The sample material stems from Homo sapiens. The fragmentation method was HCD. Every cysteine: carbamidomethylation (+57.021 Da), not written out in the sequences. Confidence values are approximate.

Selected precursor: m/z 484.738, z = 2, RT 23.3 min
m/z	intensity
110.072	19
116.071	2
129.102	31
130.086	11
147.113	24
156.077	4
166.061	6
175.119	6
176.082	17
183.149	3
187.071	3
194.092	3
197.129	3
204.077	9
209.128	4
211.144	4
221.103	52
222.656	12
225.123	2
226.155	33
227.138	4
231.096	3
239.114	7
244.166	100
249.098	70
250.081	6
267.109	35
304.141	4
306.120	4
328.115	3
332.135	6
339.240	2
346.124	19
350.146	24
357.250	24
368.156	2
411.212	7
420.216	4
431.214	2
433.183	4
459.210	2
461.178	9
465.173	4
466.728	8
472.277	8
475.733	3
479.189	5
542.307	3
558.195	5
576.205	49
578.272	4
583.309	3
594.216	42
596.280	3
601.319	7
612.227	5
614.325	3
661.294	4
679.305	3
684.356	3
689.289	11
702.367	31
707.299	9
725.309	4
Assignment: EHTEDLPK - almost certain, 99%
PTMs: none
Chemical formula: C41H65N11O16
Calculated monoisotopic mass: 967.4611 Da
Explained intensity: 60%
Protein: Negative elongation factor A (NELFA, Q9H3P2)
Location: 484-491
Precursor neutral mass: 967.461 Da
Peak labels: 110.072 = immonium H, 129.102 = y1-H2O, 130.086 = y1-NH3, 147.113 = y1, 183.149 = LP-CO internal, 211.144 = LP internal, 226.155 = y2-H2O, 227.138 = y2-NH3, 231.096 = TE internal, 239.114 = a2, 244.166 = y2, 267.109 = b2, 328.115 = TED-H2O internal, 339.240 = y3-H2O, 346.124 = TED internal, 350.146 = b3-H2O, 357.250 = y3, 368.156 = b3, 411.212 = y7-H2O++, 420.216 = y7++, 459.210 = TEDL internal, 472.277 = y4, 475.733 = prec-H2O++, 479.189 = b4-H2O, 583.309 = y5-H2O, 594.216 = b5-H2O, 601.319 = y5, 612.227 = b5, 684.356 = y6-H2O, 702.367 = y6, 707.299 = b6-H2O, 725.309 = b6